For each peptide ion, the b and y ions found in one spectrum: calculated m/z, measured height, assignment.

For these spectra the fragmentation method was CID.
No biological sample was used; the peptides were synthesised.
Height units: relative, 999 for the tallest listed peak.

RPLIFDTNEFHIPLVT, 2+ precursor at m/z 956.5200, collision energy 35
332.2180 3 y3
367.2452 5 b3
429.2708 279 y4
478.2660 3 y8²⁺
480.3293 9 b4
535.2875 5 y9²⁺
542.3548 30 y5
543.7825 16 b9²⁺
627.3977 18 b5
643.3248 4 y11²⁺
679.4138 32 y6
685.8462 619 b11²⁺
716.8590 4 y12²⁺
742.3882 999 b12²⁺
742.4246 999 b6
773.4010 10 y13²⁺
826.4822 35 y7
829.9431 10 y14²⁺
843.4723 19 b7
847.4567 329 b14²⁺
1069.5676 8 y9
1086.5579 86 b9
1170.6154 66 y10
1233.6262 133 b10
1285.6423 13 y11
1370.6852 87 b11
1432.7107 10 y12
1483.7692 942 b12
1545.7948 4 y13
1658.8788 37 y14
1755.9316 8 y15

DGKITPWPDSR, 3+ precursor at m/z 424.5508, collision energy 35
131.5791 1 y2²⁺
151.0790 1 b3²⁺
173.0557 4 b2
175.1190 38 y1
189.0926 1 y3²⁺
207.6210 2 b4²⁺
237.6190 237 y4²⁺
258.1448 9 b5²⁺
262.1510 40 y2
301.1506 41 b3
306.6712 10 b6²⁺
330.6586 10 y5²⁺
377.1779 50 y3
379.1850 27 y6²⁺
414.2347 19 b4
448.2372 32 b8²⁺
474.2307 489 y4
486.2509 25 y8²⁺
505.7507 8 b9²⁺
515.2824 78 b5
549.2667 999 b10²⁺
550.2984 240 y9²⁺
578.8091 3 y10²⁺
612.3351 47 b6
660.3100 7 y5
757.3628 1 y6
798.4145 79 b7

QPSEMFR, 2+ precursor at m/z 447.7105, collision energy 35
175.1190 542 y1
226.1186 9 b2
313.1506 7 b3
322.1874 999 y2
335.1549 627 y5²⁺
383.6812 19 y6²⁺
442.1932 12 b4
453.2278 856 y3
573.2337 3 b5
582.2704 95 y4
669.3025 235 y5
720.3021 11 b6
766.3552 14 y6

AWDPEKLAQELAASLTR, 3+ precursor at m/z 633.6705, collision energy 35
195.1290 1 y3²⁺
258.1237 206 b2
274.1635 1 y5²⁺
276.1666 167 y2
389.2507 271 y3
420.7162 3 b7²⁺
430.7455 16 y8²⁺
456.2347 24 b8²⁺
470.2034 190 b4
476.2827 694 y4
494.7747 40 y9²⁺
547.3198 999 y5
599.2460 45 b5
618.3569 868 y6
650.8828 9 y12²⁺
676.8459 362 b12²⁺
712.3644 264 b13²⁺
715.4041 16 y13²⁺
727.3409 94 b6
731.4410 181 y7
755.8804 295 b14²⁺
763.9305 559 y14²⁺
812.4225 341 b15²⁺
821.4440 766 y15²⁺
840.4250 45 b7
860.4836 105 y8
862.9464 188 b16²⁺
911.4622 124 b8
914.4836 4 y16²⁺
988.5422 24 y9
1039.5208 42 b9
1059.5793 3 y10
1168.5634 96 b10
1172.6633 1 y11
1281.6473 11 b11
1352.6844 3 b12
1423.7216 1 b13
1510.7537 1 b14

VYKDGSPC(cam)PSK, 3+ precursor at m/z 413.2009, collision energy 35
147.1128 62 y1
166.1024 12 y3²⁺
196.1206 5 b3²⁺
234.1448 12 y2
246.1178 7 y4²⁺
253.6341 36 b4²⁺
263.1390 183 b2
282.1448 27 b5²⁺
294.6441 988 y5²⁺
325.6609 196 b6²⁺
331.1976 351 y3
338.1602 39 y6²⁺
374.1872 75 b7²⁺
391.2340 146 b3
424.1844 37 y8²⁺
454.2025 140 b8²⁺
488.2318 919 y9²⁺
491.2282 186 y4
502.7289 56 b9²⁺
506.2609 62 b4
563.2824 38 b5
569.7635 999 y10²⁺
588.2810 356 y5
650.3144 208 b6
675.3130 14 y6
732.3345 25 y7
747.3672 3 b7
847.3615 30 y8
907.3978 4 b8